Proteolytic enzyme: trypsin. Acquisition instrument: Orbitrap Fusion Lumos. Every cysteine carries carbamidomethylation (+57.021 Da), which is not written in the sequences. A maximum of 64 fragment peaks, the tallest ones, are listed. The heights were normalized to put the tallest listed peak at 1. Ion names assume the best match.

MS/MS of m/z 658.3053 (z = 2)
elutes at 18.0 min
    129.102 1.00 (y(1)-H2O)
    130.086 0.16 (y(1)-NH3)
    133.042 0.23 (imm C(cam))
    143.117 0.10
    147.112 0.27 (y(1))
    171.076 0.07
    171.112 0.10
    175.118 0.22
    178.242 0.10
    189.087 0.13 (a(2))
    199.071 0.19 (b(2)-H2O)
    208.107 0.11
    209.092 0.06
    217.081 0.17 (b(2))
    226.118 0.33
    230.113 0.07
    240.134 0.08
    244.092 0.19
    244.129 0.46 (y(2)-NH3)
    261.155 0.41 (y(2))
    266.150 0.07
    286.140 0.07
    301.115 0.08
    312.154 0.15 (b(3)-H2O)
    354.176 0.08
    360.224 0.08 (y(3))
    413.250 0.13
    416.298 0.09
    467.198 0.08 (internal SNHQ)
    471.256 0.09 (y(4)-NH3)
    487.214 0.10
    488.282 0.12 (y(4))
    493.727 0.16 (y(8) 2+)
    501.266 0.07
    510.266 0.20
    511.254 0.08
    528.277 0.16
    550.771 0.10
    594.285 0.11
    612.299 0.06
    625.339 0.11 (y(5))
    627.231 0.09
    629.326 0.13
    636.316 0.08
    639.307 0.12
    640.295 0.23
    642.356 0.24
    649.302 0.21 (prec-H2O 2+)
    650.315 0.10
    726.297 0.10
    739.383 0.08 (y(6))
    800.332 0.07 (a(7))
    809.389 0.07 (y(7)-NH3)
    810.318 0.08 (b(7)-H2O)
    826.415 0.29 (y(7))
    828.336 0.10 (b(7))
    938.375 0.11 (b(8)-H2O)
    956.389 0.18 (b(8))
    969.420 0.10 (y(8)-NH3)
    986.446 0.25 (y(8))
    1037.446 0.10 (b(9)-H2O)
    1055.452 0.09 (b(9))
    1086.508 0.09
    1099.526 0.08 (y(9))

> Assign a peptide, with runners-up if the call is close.
ESLCSNHQVNK
Est. probability: 0.99

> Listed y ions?
y1, y2, y3, y4, y5, y6, y7, y8 and y9.

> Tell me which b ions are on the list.
b2, b7, b8 and b9.

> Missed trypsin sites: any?
No site was missed.